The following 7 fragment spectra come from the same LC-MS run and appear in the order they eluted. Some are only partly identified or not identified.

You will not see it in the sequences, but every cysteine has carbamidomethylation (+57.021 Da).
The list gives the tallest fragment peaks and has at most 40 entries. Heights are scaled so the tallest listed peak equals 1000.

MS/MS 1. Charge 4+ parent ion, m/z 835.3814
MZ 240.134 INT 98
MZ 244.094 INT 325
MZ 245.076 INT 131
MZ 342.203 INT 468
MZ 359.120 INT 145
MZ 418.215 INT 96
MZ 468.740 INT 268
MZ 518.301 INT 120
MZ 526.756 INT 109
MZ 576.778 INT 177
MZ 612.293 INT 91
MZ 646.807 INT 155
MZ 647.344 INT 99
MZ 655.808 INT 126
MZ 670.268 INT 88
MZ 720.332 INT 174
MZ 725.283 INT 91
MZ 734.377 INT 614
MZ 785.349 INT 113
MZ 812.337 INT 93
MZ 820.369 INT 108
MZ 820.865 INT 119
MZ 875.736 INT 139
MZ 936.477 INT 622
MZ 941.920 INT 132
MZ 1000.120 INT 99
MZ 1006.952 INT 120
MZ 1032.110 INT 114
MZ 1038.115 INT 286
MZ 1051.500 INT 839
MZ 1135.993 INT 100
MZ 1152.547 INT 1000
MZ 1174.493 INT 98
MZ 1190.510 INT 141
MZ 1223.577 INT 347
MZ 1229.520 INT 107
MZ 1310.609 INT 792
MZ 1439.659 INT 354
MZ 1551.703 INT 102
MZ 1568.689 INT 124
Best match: LLDENENLQEKEGGEAEESATDTTSETNKR selected as M+1
Certainty: 0.45
Next best: LLDEN[+0.9840]ENLQEKEGGEAEESATDTTSETNKR (prob. 0.25); LLDENEN[+0.9840]LQEKEGGEAEESATDTTSETNKR (prob. 0.15); LLDENENLQ[+0.9840]EKEGGEAEESATDTTSETNKR (prob. 0.05)
Protein match: Phosphoprotein associated with glycosphingolipid-enriched microdomains 1 (PAG1, Q9NWQ8)
Species: Homo sapiens
Measured neutral mass: 3337.496 Da (M+1 peak)
Peak assignments (best match):
MZ 240.134 INT 98 (unassigned)
MZ 244.094 INT 325 (internal-EN)
MZ 245.076 INT 131 (internal-DE)
MZ 342.203 INT 468 (b3)
MZ 359.120 INT 145 (internal-DEN)
MZ 418.215 INT 96 (y7(2+))
MZ 468.740 INT 268 (y8(2+))
MZ 518.301 INT 120 (y4)
MZ 526.756 INT 109 (unassigned)
MZ 576.778 INT 177 (y10(2+))
MZ 612.293 INT 91 (y11(2+))
MZ 646.807 INT 155 (y12-H2O(2+))
MZ 647.344 INT 99 (y5)
MZ 655.808 INT 126 (y12(2+))
MZ 670.268 INT 88 (unassigned)
MZ 720.332 INT 174 (y13(2+))
MZ 725.283 INT 91 (unassigned)
MZ 734.377 INT 614 (y6)
MZ 785.349 INT 113 (unassigned)
MZ 812.337 INT 93 (unassigned)
MZ 820.369 INT 108 (y15(2+))
MZ 820.865 INT 119 (y15(2+) isotope)
MZ 875.736 INT 139 (unassigned)
MZ 936.477 INT 622 (y8)
MZ 941.920 INT 132 (y18(2+))
MZ 1000.120 INT 99 (unassigned)
MZ 1006.952 INT 120 (unassigned)
MZ 1032.110 INT 114 (unassigned)
MZ 1038.115 INT 286 (unassigned)
MZ 1051.500 INT 839 (y9)
MZ 1135.993 INT 100 (unassigned)
MZ 1152.547 INT 1000 (y10)
MZ 1174.493 INT 98 (unassigned)
MZ 1190.510 INT 141 (y22-NH3(2+))
MZ 1223.577 INT 347 (y11)
MZ 1229.520 INT 107 (unassigned)
MZ 1310.609 INT 792 (y12)
MZ 1439.659 INT 354 (y13)
MZ 1551.703 INT 102 (b14-H2O)
MZ 1568.689 INT 124 (y14)

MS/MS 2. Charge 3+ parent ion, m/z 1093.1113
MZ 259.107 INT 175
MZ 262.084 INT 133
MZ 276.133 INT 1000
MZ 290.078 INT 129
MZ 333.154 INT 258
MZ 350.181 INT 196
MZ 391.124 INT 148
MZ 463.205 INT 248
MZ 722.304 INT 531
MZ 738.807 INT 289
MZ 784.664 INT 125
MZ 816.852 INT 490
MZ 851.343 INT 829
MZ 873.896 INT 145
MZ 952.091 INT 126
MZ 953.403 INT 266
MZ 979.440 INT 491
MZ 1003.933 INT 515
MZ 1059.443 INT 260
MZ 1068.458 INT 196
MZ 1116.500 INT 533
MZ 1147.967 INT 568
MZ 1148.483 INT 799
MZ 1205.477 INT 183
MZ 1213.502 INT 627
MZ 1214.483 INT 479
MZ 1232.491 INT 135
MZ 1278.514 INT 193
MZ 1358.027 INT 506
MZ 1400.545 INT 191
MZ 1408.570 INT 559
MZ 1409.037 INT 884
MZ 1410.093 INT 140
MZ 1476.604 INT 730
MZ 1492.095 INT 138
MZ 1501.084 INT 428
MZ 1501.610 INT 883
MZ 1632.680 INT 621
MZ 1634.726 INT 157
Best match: FQGQTCEMCQTCLGVCAEHKECVQCR selected as M+1
Certainty: 0.90
Next best: none in contention
Calculated mass: 3275.3167 Da
Protein match: Integrin beta-1 (ITGB1, P05556)
Species: Homo sapiens
Measured neutral mass: 3276.312 Da (M+1 peak)
Peak assignments:
MZ 259.107 INT 175 (b2-NH3)
MZ 262.084 INT 133 (internal-TC)
MZ 276.133 INT 1000 (b2)
MZ 290.078 INT 129 (internal-CE)
MZ 333.154 INT 258 (b3)
MZ 350.181 INT 196 (unassigned)
MZ 391.124 INT 148 (internal-TCE)
MZ 463.205 INT 248 (y3)
MZ 722.304 INT 531 (unassigned)
MZ 738.807 INT 289 (y11(2+))
MZ 784.664 INT 125 (unassigned)
MZ 816.852 INT 490 (y13(2+))
MZ 851.343 INT 829 (b7)
MZ 873.896 INT 145 (unassigned)
MZ 952.091 INT 126 (unassigned)
MZ 953.403 INT 266 (y15(2+))
MZ 979.440 INT 491 (y7)
MZ 1003.933 INT 515 (y16(2+))
MZ 1059.443 INT 260 (y17-NH3(2+))
MZ 1068.458 INT 196 (unassigned)
MZ 1116.500 INT 533 (y8)
MZ 1147.967 INT 568 (y18(2+))
MZ 1148.483 INT 799 (unassigned)
MZ 1205.477 INT 183 (unassigned)
MZ 1213.502 INT 627 (b20(2+))
MZ 1214.483 INT 479 (unassigned)
MZ 1232.491 INT 135 (unassigned)
MZ 1278.514 INT 193 (unassigned)
MZ 1358.027 INT 506 (b22(2+))
MZ 1400.545 INT 191 (unassigned)
MZ 1408.570 INT 559 (y22(2+))
MZ 1409.037 INT 884 (unassigned)
MZ 1410.093 INT 140 (unassigned)
MZ 1476.604 INT 730 (y11)
MZ 1492.095 INT 138 (y24-H2O(2+))
MZ 1501.084 INT 428 (y24(2+))
MZ 1501.610 INT 883 (unassigned)
MZ 1632.680 INT 621 (y13)
MZ 1634.726 INT 157 (unassigned)

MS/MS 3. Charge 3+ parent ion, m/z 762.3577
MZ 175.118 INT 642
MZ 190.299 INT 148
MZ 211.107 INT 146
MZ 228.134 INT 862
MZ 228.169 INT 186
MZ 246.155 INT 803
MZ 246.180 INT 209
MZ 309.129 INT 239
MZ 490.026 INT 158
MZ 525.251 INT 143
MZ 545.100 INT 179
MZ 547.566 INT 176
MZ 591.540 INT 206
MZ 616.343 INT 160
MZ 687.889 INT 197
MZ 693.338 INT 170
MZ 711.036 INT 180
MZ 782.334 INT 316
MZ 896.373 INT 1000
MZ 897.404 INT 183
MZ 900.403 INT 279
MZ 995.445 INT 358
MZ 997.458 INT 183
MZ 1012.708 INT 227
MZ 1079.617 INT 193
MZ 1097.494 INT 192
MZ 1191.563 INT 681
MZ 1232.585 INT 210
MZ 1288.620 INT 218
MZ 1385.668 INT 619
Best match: VQENDGKEPPPVVNYEEDAR
Certainty: 0.90
Next best: none in contention
Calculated mass: 2284.0608 Da
Mass error: -4.2 ppm
Protein match: Tyrosine-protein kinase Fer (FER, P16591)
Species: Homo sapiens
Measured neutral mass: 2284.051 Da
Peak assignments:
MZ 175.118 INT 642 (y1)
MZ 190.299 INT 148 (unassigned)
MZ 211.107 INT 146 (b2-NH3)
MZ 228.134 INT 862 (b2)
MZ 228.169 INT 186 (unassigned)
MZ 246.155 INT 803 (y2)
MZ 246.180 INT 209 (unassigned)
MZ 309.129 INT 239 (unassigned)
MZ 490.026 INT 158 (unassigned)
MZ 525.251 INT 143 (unassigned)
MZ 545.100 INT 179 (unassigned)
MZ 547.566 INT 176 (unassigned)
MZ 591.540 INT 206 (unassigned)
MZ 616.343 INT 160 (unassigned)
MZ 687.889 INT 197 (unassigned)
MZ 693.338 INT 170 (y12(2+))
MZ 711.036 INT 180 (unassigned)
MZ 782.334 INT 316 (y6)
MZ 896.373 INT 1000 (y7)
MZ 897.404 INT 183 (unassigned)
MZ 900.403 INT 279 (b8)
MZ 995.445 INT 358 (y8)
MZ 997.458 INT 183 (b9)
MZ 1012.708 INT 227 (unassigned)
MZ 1079.617 INT 193 (unassigned)
MZ 1097.494 INT 192 (unassigned)
MZ 1191.563 INT 681 (b11)
MZ 1232.585 INT 210 (unassigned)
MZ 1288.620 INT 218 (y11)
MZ 1385.668 INT 619 (y12)

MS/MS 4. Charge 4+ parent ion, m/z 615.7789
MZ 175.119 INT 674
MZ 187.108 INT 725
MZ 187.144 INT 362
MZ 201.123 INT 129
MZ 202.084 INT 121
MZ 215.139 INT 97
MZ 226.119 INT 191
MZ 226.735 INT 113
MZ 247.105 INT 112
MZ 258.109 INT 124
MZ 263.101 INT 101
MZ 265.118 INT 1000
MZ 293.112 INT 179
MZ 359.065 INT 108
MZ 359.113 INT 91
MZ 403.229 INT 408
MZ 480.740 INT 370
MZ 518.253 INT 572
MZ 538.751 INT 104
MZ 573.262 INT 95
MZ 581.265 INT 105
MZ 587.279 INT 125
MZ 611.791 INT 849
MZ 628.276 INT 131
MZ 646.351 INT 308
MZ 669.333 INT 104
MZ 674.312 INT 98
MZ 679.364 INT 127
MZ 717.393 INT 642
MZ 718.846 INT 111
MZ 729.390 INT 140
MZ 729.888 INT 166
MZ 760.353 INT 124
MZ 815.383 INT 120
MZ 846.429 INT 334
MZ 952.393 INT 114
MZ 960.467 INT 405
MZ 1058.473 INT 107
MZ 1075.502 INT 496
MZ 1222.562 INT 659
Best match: YEDNKGSNDTIFDNEAKDVER selected as M+1
Certainty: 0.90
Next best: none in contention
Calculated mass: 2458.0884 Da
Protein match: Cytoplasmic phosphatidylinositol transfer protein 1 (PITPNC1, Q9UKF7)
Species: Homo sapiens
Measured neutral mass: 2459.086 Da (M+1 peak)
Peak assignments:
MZ 175.119 INT 674 (y1)
MZ 187.108 INT 725 (unassigned)
MZ 187.144 INT 362 (internal-TI-CO)
MZ 201.123 INT 129 (unassigned)
MZ 202.084 INT 121 (unassigned)
MZ 215.139 INT 97 (internal-TI)
MZ 226.119 INT 191 (unassigned)
MZ 226.735 INT 113 (unassigned)
MZ 247.105 INT 112 (unassigned)
MZ 258.109 INT 124 (unassigned)
MZ 263.101 INT 101 (internal-FD)
MZ 265.118 INT 1000 (a2)
MZ 293.112 INT 179 (b2)
MZ 359.065 INT 108 (unassigned)
MZ 359.113 INT 91 (unassigned)
MZ 403.229 INT 408 (y3)
MZ 480.740 INT 370 (y8(2+))
MZ 518.253 INT 572 (y4)
MZ 538.751 INT 104 (unassigned)
MZ 573.262 INT 95 (unassigned)
MZ 581.265 INT 105 (unassigned)
MZ 587.279 INT 125 (unassigned)
MZ 611.791 INT 849 (y10(2+))
MZ 628.276 INT 131 (unassigned)
MZ 646.351 INT 308 (y5)
MZ 669.333 INT 104 (unassigned)
MZ 674.312 INT 98 (unassigned)
MZ 679.364 INT 127 (unassigned)
MZ 717.393 INT 642 (y6)
MZ 718.846 INT 111 (y12(2+))
MZ 729.390 INT 140 (unassigned)
MZ 729.888 INT 166 (unassigned)
MZ 760.353 INT 124 (unassigned)
MZ 815.383 INT 120 (unassigned)
MZ 846.429 INT 334 (y7)
MZ 952.393 INT 114 (unassigned)
MZ 960.467 INT 405 (y8)
MZ 1058.473 INT 107 (y9-NH3)
MZ 1075.502 INT 496 (y9)
MZ 1222.562 INT 659 (y10)

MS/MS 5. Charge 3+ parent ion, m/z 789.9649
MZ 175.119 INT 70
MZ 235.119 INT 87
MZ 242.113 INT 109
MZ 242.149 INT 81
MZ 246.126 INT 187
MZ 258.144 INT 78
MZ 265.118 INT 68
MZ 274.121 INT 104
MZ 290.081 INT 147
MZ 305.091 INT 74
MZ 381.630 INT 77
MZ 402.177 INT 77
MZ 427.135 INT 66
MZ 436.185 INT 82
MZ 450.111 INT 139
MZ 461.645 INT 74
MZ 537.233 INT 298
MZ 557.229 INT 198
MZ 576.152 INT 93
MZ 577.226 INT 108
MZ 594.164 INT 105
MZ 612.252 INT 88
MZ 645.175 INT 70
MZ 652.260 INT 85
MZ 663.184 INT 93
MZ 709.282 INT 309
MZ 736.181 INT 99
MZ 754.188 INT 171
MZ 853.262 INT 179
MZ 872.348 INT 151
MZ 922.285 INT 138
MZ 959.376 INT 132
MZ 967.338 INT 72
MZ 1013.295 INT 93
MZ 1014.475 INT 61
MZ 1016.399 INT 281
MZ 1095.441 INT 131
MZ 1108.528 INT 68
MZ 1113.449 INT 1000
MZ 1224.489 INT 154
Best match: CECGSCVCIQPGSYGDTCEK selected as M+1
Certainty: 0.90
Next best: none in contention
Calculated mass: 2365.8742 Da
Protein match: Integrin beta-3 (ITGB3, P05106)
Species: Homo sapiens
Measured neutral mass: 2366.873 Da (M+1 peak)
Peak assignments:
MZ 175.119 INT 70 (unassigned)
MZ 235.119 INT 87 (unassigned)
MZ 242.113 INT 109 (internal-PGS)
MZ 242.149 INT 81 (internal-IQ)
MZ 246.126 INT 187 (internal-CI-CO)
MZ 258.144 INT 78 (y2-H2O)
MZ 265.118 INT 68 (unassigned)
MZ 274.121 INT 104 (internal-CI)
MZ 290.081 INT 147 (b2)
MZ 305.091 INT 74 (internal-CGS)
MZ 381.630 INT 77 (unassigned)
MZ 402.177 INT 77 (internal-CIQ)
MZ 427.135 INT 66 (unassigned)
MZ 436.185 INT 82 (y3)
MZ 450.111 INT 139 (b3)
MZ 461.645 INT 74 (unassigned)
MZ 537.233 INT 298 (y4)
MZ 557.229 INT 198 (y10(2+))
MZ 576.152 INT 93 (b5-H2O)
MZ 577.226 INT 108 (internal-PGSYGD)
MZ 594.164 INT 105 (b5)
MZ 612.252 INT 88 (y11-H2O(2+))
MZ 645.175 INT 70 (unassigned)
MZ 652.260 INT 85 (y5)
MZ 663.184 INT 93 (unassigned)
MZ 709.282 INT 309 (y6)
MZ 736.181 INT 99 (b6-H2O)
MZ 754.188 INT 171 (b6)
MZ 853.262 INT 179 (b7)
MZ 872.348 INT 151 (y7)
MZ 922.285 INT 138 (unassigned)
MZ 959.376 INT 132 (y8)
MZ 967.338 INT 72 (unassigned)
MZ 1013.295 INT 93 (b8)
MZ 1014.475 INT 61 (unassigned)
MZ 1016.399 INT 281 (y9)
MZ 1095.441 INT 131 (y10-H2O)
MZ 1108.528 INT 68 (unassigned)
MZ 1113.449 INT 1000 (y10)
MZ 1224.489 INT 154 (y11-NH3)

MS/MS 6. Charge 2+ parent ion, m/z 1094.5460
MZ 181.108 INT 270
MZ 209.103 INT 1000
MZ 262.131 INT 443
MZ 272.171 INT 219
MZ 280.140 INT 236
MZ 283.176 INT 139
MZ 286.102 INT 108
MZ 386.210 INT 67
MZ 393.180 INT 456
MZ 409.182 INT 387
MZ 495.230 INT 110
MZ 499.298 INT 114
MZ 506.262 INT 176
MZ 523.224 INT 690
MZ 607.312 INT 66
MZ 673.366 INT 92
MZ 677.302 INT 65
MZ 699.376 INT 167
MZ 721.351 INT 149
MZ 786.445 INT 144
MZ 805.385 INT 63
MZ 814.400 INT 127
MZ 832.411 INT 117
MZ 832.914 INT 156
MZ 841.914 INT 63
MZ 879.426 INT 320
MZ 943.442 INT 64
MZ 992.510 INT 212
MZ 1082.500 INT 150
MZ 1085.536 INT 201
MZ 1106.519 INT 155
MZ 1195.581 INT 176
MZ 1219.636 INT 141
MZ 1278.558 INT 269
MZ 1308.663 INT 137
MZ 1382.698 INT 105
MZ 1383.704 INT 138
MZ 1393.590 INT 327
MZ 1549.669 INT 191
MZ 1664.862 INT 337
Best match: HAAENPGKYNILGTNTIMDK selected as M+1
Certainty: 0.90
Next best: none in contention
Calculated mass: 2186.0790 Da
Protein match: Heterogeneous nuclear ribonucleoprotein U (HNRNPU, Q00839)
Species: Homo sapiens
Measured neutral mass: 2187.077 Da (M+1 peak)
Peak assignments:
MZ 181.108 INT 270 (a2)
MZ 209.103 INT 1000 (b2)
MZ 262.131 INT 443 (b3-H2O)
MZ 272.171 INT 219 (unassigned)
MZ 280.140 INT 236 (b3)
MZ 283.176 INT 139 (internal-PGK)
MZ 286.102 INT 108 (unassigned)
MZ 386.210 INT 67 (unassigned)
MZ 393.180 INT 456 (y3)
MZ 409.182 INT 387 (b4)
MZ 495.230 INT 110 (a5)
MZ 499.298 INT 114 (unassigned)
MZ 506.262 INT 176 (y4)
MZ 523.224 INT 690 (b5)
MZ 607.312 INT 66 (y5)
MZ 673.366 INT 92 (internal-PGKYNI)
MZ 677.302 INT 65 (b7)
MZ 699.376 INT 167 (unassigned)
MZ 721.351 INT 149 (y6)
MZ 786.445 INT 144 (unassigned)
MZ 805.385 INT 63 (b8)
MZ 814.400 INT 127 (unassigned)
MZ 832.411 INT 117 (b16-H2O(2+))
MZ 832.914 INT 156 (b16-NH3(2+))
MZ 841.914 INT 63 (unassigned)
MZ 879.426 INT 320 (y8)
MZ 943.442 INT 64 (unassigned)
MZ 992.510 INT 212 (y9)
MZ 1082.500 INT 150 (b10)
MZ 1085.536 INT 201 (prec-NH3(2+))
MZ 1106.519 INT 155 (unassigned)
MZ 1195.581 INT 176 (b11)
MZ 1219.636 INT 141 (y11)
MZ 1278.558 INT 269 (unassigned)
MZ 1308.663 INT 137 (b12)
MZ 1382.698 INT 105 (y12)
MZ 1383.704 INT 138 (y12 isotope)
MZ 1393.590 INT 327 (unassigned)
MZ 1549.669 INT 191 (unassigned)
MZ 1664.862 INT 337 (y15)

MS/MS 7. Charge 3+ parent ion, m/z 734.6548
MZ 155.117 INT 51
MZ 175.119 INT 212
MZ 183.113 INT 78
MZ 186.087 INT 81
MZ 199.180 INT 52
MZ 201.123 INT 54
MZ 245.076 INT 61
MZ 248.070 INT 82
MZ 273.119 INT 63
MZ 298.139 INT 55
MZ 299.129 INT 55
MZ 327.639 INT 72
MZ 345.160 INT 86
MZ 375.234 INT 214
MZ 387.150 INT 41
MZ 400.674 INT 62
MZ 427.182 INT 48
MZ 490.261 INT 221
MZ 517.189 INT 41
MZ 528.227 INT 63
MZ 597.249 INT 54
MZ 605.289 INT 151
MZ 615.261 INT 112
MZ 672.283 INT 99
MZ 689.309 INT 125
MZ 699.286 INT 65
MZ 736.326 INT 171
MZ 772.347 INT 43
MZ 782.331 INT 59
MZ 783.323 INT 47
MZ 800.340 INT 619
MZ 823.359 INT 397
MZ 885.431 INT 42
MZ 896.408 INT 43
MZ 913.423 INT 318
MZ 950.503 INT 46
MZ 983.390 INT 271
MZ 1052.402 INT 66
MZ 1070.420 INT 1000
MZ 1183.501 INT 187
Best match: [+42.0106]-M[+15.9949]TVDESGQLISCSMDDTVR
Certainty: 0.90
Next best: none in contention
Calculated mass: 2200.9286 Da
Mass error: +6.3 ppm
Protein match: WD repeat-containing protein 1 (WDR1, O75083)
Species: Homo sapiens
Measured neutral mass: 2200.943 Da
Peak assignments:
MZ 155.117 INT 51 (unassigned)
MZ 175.119 INT 212 (y1)
MZ 183.113 INT 78 (internal-TV-H2O)
MZ 186.087 INT 81 (internal-GQ)
MZ 199.180 INT 52 (unassigned)
MZ 201.123 INT 54 (internal-TV)
MZ 245.076 INT 61 (internal-DE)
MZ 248.070 INT 82 (internal-SC)
MZ 273.119 INT 63 (internal-SGQ)
MZ 298.139 INT 55 (unassigned)
MZ 299.129 INT 55 (unassigned)
MZ 327.639 INT 72 (unassigned)
MZ 345.160 INT 86 (unassigned)
MZ 375.234 INT 214 (y3)
MZ 387.150 INT 41 (unassigned)
MZ 400.674 INT 62 (unassigned)
MZ 427.182 INT 48 (unassigned)
MZ 490.261 INT 221 (y4)
MZ 517.189 INT 41 (unassigned)
MZ 528.227 INT 63 (unassigned)
MZ 597.249 INT 54 (unassigned)
MZ 605.289 INT 151 (y5)
MZ 615.261 INT 112 (unassigned)
MZ 672.283 INT 99 (unassigned)
MZ 689.309 INT 125 (unassigned)
MZ 699.286 INT 65 (unassigned)
MZ 736.326 INT 171 (y6)
MZ 772.347 INT 43 (unassigned)
MZ 782.331 INT 59 (unassigned)
MZ 783.323 INT 47 (unassigned)
MZ 800.340 INT 619 (unassigned)
MZ 823.359 INT 397 (y7)
MZ 885.431 INT 42 (unassigned)
MZ 896.408 INT 43 (unassigned)
MZ 913.423 INT 318 (unassigned)
MZ 950.503 INT 46 (unassigned)
MZ 983.390 INT 271 (y8)
MZ 1052.402 INT 66 (y9-H2O)
MZ 1070.420 INT 1000 (y9)
MZ 1183.501 INT 187 (y10)

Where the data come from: The sample was sourced from Homo sapiens. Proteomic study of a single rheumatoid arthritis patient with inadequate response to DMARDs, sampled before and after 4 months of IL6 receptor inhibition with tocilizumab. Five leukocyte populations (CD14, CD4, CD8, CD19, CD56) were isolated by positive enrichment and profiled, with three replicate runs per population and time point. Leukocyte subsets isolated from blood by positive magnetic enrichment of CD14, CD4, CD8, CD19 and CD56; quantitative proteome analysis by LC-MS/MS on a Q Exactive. Recorded for this sample: clinical group: rheumatoid arthritis; material: CD19+ B cells; treatment: tocilizumab; time: 4 months; method: LC-MS/MS Q Exactive. enzyme=trypsin. Precursors were fragmented using HCD.